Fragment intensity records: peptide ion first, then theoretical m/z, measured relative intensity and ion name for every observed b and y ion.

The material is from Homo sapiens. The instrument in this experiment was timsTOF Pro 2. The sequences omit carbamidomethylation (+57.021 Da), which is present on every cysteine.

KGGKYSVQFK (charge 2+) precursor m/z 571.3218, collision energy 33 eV
294.181 21 y2
371.240 41 b4
422.240 23 y3
521.308 31 y4
534.303 36 b5
608.340 43 y5
621.336 22 b6
720.404 39 b7
771.404 18 y6
848.462 100 b8
956.520 5 y8
995.531 16 b9
1013.541 46 y9

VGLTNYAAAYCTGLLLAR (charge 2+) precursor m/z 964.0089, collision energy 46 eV
246.156 28 y2
270.181 38 b3
359.240 21 y3
371.229 52 b4
472.324 35 y4
485.272 51 b5
585.408 39 y5
642.430 73 y6
648.335 68 b6
719.372 55 b7
743.477 58 y7
790.409 21 b8
861.446 39 b9
903.508 69 y8
1024.510 27 b10
1066.571 100 y9
1137.609 55 y10
1184.541 19 b11
1208.646 64 y11
1279.683 51 y12
1342.610 27 b13
1442.746 20 y13
1556.789 50 y14
1568.778 17 b15

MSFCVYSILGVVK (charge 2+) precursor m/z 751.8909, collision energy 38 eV
246.181 12 y2
366.148 40 b3
402.271 54 y4
515.355 41 y5
526.179 27 b4
625.247 13 b5
628.439 37 y6
715.471 35 y7
788.311 25 b6
878.535 73 y8
977.603 100 y9
988.427 29 b8
1137.634 26 y10
1158.532 6 b10
1284.702 22 y11
1371.734 18 y12

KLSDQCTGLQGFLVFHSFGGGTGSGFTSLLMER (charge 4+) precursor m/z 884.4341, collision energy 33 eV
435.202 49 y3
498.763 100 y8(2+)
527.273 69 y9(2+)
548.286 57 y4
661.370 29 y5
748.402 91 y6
774.398 95 b14(2+)
833.382 31 b7
849.450 100 y7
890.404 36 b8
996.518 28 y8
1033.512 48 b18(2+)
1044.004 63 y20(2+)
1053.540 43 y9
1062.023 42 b19(2+)
1119.044 36 b21(2+)
1140.572 29 y10
1169.568 57 b22(2+)
1174.081 39 y22(2+)
1197.593 58 y11
1202.591 66 y23(2+)
1241.595 56 b24(2+)
1266.621 53 y24(2+)
1270.105 66 b25(2+)
1343.640 71 b26(2+)
1494.221 76 b29(2+)

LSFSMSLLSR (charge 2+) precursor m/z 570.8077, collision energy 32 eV
435.224 81 b4
488.319 87 y4
575.351 40 y5
706.392 100 y6
793.424 73 y7
940.492 29 y8
1027.524 53 y9

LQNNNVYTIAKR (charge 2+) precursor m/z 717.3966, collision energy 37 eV
374.251 69 y3
584.279 100 b5
588.383 63 y5
683.347 78 b6
751.446 77 y6
846.410 44 b7
850.515 50 y7
964.557 34 y8
1078.600 62 y9
1192.643 39 y10

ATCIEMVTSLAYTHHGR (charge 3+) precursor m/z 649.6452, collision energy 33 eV
333.123 24 b3
369.199 100 y3
385.688 48 y6(2+)
506.258 66 y4
521.265 47 y9(2+)
571.789 76 y10(2+)
575.249 36 b5
607.306 34 y5
621.323 47 y11(2+)
686.843 62 y12(2+)
706.290 31 b6
751.364 45 y13(2+)
770.369 78 y6
805.358 11 b7
807.906 42 y14(2+)
841.406 43 y7
887.922 35 y15(2+)
938.446 57 y16(2+)
954.490 36 y8
1142.570 17 y10
1241.639 25 y11

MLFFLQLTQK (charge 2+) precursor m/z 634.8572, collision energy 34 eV
539.269 100 b4
617.362 86 y5
730.446 52 y6
780.411 12 b6
877.514 59 y7
1024.583 100 y8

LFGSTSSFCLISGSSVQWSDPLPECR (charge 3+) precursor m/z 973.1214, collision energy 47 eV
561.245 100 y4
771.382 62 y6
886.409 89 y7
909.428 71 y16(2+)
973.441 13 y8
987.424 59 b9
1100.508 61 b10
1159.520 55 y9
1163.036 12 y20(2+)
1206.552 28 y21(2+)
1213.592 47 b11
1287.579 14 y10

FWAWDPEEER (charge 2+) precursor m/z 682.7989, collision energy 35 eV
304.162 80 y2
334.155 95 b2
591.271 34 b4
659.299 53 y5
706.298 52 b5
774.326 87 y6
960.406 100 y7
1031.443 32 y8

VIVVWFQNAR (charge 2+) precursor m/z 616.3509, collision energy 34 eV
213.160 27 b2
312.228 29 b3
411.297 39 b4
488.258 29 y4
597.376 17 b5
635.326 61 y5
744.444 15 b6
821.405 62 y6
920.474 92 y7
1019.542 100 y8
1132.626 23 y9

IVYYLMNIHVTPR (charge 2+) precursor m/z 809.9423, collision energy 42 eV
376.223 44 b3
472.288 57 y4
539.286 64 b4
609.347 73 y5
652.370 76 b5
722.431 63 y6
783.411 61 b6
836.474 72 y7
967.514 72 y8
1080.598 18 y9
1243.662 19 y10
1406.725 100 y11

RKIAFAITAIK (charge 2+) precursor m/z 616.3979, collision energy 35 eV
260.197 7 y2
331.234 8 y3
432.282 7 y4
469.325 3 b4
545.366 5 y5
616.393 25 b5
616.403 100 y6
687.430 10 b6
800.514 4 b7
901.562 5 b8
972.599 11 b9
1085.683 5 b10